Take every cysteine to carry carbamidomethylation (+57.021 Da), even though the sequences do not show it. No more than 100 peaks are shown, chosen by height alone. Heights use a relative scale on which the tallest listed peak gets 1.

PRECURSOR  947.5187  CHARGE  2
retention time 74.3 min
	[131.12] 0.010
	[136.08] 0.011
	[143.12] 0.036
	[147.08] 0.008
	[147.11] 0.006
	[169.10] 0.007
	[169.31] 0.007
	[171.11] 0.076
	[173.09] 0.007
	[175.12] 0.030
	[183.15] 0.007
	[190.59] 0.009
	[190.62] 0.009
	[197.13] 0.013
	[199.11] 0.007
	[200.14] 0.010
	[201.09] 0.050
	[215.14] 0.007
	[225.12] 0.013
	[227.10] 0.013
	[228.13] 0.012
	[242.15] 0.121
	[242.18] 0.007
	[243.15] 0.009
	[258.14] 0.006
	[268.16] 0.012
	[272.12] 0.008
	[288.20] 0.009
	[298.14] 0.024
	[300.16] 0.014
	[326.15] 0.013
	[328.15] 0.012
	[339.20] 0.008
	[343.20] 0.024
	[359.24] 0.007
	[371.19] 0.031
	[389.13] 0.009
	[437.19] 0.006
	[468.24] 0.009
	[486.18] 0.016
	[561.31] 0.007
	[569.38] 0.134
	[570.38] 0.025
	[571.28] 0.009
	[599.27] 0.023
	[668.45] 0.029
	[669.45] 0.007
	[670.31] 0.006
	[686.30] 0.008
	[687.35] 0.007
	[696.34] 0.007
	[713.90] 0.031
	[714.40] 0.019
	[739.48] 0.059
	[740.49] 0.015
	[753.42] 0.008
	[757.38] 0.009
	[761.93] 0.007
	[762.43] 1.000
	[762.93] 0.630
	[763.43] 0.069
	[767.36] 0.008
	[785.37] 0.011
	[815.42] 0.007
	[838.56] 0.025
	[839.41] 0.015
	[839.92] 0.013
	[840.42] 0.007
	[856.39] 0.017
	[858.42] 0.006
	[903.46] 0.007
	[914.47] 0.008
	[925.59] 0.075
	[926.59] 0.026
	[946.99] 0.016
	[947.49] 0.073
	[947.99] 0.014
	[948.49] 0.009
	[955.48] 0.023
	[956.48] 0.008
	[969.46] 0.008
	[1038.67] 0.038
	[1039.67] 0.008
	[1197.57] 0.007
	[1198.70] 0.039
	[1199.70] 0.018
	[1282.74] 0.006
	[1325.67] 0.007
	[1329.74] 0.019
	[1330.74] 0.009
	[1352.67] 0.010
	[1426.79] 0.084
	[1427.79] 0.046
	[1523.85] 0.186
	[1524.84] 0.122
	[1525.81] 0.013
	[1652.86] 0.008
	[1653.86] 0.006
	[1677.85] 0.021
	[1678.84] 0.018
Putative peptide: AVAEPPMCLSVAVPLAIR
Assignment confidence: 99%
PTMs: only the fixed ones | Molecular formula: C84H144N22O23S2 | Calculated mass: 1893.0216 Da | Share of listed intensity explained: 86% | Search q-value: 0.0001 | Source protein: Indole-3-acetaldehyde oxidase (PSYICH_LOCUS2280, A0A9P0CKE7) | Location: 1189-1206 | Precursor neutral mass: 1893.023 Da | Stretches of unproven order: A1-V2, P14-L15
Assigned peaks:
* 175.12 = y1
* 288.20 = y2
* 359.24 = y3
* 569.38 = y5
* 668.45 = y6
* 739.48 = y7
* 838.56 = y8
* 925.59 = y9
* 1038.67 = y10
* 1198.70 = y11
* 1329.74 = y12
* 1426.79 = y13
* 713.90 = y13^2
* 1523.85 = y14
* 762.43 = y14^2
* 171.11 = b2
* 242.15 = b3
* 371.19 = b4
* 468.24 = b5
* 696.34 = b7
* 969.46 = b9
* 1325.67 = b13
* 753.42 = y14-H2O^2
* 143.12 = a2
* 343.20 = a4
* 173.09 = int AE-CO
* 197.13 = int VP
* 199.11 = int EP-CO
* 201.09 = int AE
* 227.10 = int EP
* 258.14 = int SVA
* 268.16 = int AVP
* 298.14 = int AEP
* 300.16 = int VAE
* 389.13 = int PMC
* 486.18 = int PPMC
* 599.27 = int PPMCL
* 686.30 = int PPMCLS
* 243.15 = b3 isotope
* 570.38 = y5 isotope
* 669.45 = y6 isotope
* 714.40 = y13^2 isotope
* 740.49 = y7 isotope
* 762.93 = y14^2 isotope
* 763.43 = y14^2 2nd isotope
* 926.59 = y9 isotope
* 1039.67 = y10 isotope
* 1199.70 = y11 isotope
* 1330.74 = y12 isotope
* 1427.79 = y13 isotope
* 1524.84 = y14 isotope

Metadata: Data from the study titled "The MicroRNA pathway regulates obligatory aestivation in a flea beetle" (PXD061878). The sample comes from Psylliodes chrysocephalus. Protease for the digest: trypsin. Fragmentation by HCD; spectra measured on Q Exactive.